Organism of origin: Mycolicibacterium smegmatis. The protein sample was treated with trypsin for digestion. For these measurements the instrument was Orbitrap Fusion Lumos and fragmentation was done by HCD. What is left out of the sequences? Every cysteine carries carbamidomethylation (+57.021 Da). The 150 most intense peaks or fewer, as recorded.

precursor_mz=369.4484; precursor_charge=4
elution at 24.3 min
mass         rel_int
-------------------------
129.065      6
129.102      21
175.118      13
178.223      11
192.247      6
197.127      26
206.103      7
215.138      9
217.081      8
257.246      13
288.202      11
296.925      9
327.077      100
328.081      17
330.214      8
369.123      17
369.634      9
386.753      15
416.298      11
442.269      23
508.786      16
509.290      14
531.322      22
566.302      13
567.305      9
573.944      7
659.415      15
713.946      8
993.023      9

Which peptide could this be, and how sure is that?
ELTDDELKDKLR
Confidence in the match: 0.99
Other possibilities: -

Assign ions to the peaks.
175.118 → y1
215.138 → a2
217.081 → internal TD
288.202 → y2
330.214 → y5²⁺
386.753 → y6²⁺
416.298 → y3
442.269 → y7-H2O²⁺
508.786 → y8²⁺
509.290 → y8²⁺+i
531.322 → y4
566.302 → y9²⁺
659.415 → y5